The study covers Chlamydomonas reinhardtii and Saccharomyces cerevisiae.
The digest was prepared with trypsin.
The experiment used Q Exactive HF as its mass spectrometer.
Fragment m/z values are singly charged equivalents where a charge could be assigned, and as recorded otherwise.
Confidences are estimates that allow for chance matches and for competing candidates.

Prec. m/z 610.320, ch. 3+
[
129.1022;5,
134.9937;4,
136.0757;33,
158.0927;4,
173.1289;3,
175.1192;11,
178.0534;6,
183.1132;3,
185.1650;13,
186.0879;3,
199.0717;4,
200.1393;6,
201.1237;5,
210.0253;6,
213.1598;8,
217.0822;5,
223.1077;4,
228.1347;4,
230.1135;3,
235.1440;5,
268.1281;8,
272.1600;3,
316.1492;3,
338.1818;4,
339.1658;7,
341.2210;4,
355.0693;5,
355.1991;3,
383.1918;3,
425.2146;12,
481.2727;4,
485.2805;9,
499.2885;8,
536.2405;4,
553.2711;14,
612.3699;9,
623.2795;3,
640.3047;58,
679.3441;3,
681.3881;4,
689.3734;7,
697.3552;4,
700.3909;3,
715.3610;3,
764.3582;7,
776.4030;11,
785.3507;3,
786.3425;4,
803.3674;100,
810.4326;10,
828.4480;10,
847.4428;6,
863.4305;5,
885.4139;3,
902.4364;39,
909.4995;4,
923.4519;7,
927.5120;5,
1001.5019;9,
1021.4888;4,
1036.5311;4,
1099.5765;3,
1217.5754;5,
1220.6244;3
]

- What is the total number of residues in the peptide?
  Residues: 16.

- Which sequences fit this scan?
  IVQTGISEVVYSQSYR (0.99)

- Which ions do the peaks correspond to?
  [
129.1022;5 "unknown",
134.9937;4 "unknown",
136.0757;33 "immonium Y",
158.0927;4 "y1-NH3",
173.1289;3 "internal IS-CO",
175.1192;11 "y1",
178.0534;6 "unknown",
183.1132;3 "internal IS-H2O",
185.1650;13 "a2",
186.0879;3 "unknown",
199.0717;4 "internal SE-H2O",
200.1393;6 "internal VQ-CO",
201.1237;5 "internal IS",
210.0253;6 "unknown",
213.1598;8 "b2",
217.0822;5 "internal SE",
223.1077;4 "unknown",
228.1347;4 "internal VQ",
230.1135;3 "internal QT",
235.1440;5 "unknown",
268.1281;8 "unknown",
272.1600;3 "internal TGI",
316.1492;3 "internal SEV",
338.1818;4 "y2",
339.1658;7 "unknown",
341.2210;4 "b3",
355.0693;5 "unknown",
355.1991;3 "unknown",
383.1918;3 "unknown",
425.2146;12 "y3",
481.2727;4 "b5-H2O",
485.2805;9 "unknown",
499.2885;8 "b5",
536.2405;4 "y4-NH3",
553.2711;14 "y4",
612.3699;9 "b6",
623.2795;3 "y5-NH3",
640.3047;58 "y5",
679.3441;3 "unknown",
681.3881;4 "b7-H2O",
689.3734;7 "unknown",
697.3552;4 "unknown",
700.3909;3 "unknown",
715.3610;3 "unknown",
764.3582;7 "unknown",
776.4030;11 "unknown",
785.3507;3 "y6-H2O",
786.3425;4 "y6-NH3",
803.3674;100 "y6",
810.4326;10 "b8-H2O",
828.4480;10 "b8",
847.4428;6 "unknown",
863.4305;5 "unknown",
885.4139;3 "y7-NH3",
902.4364;39 "y7",
909.4995;4 "b9-H2O",
923.4519;7 "unknown",
927.5120;5 "b9",
1001.5019;9 "y8",
1021.4888;4 "unknown",
1036.5311;4 "unknown",
1099.5765;3 "unknown",
1217.5754;5 "y10",
1220.6244;3 "unknown"
]

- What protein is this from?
  Deoxycytidylate deaminase (DCD1, P06773, Saccharomyces cerevisiae), residues 267 to 282.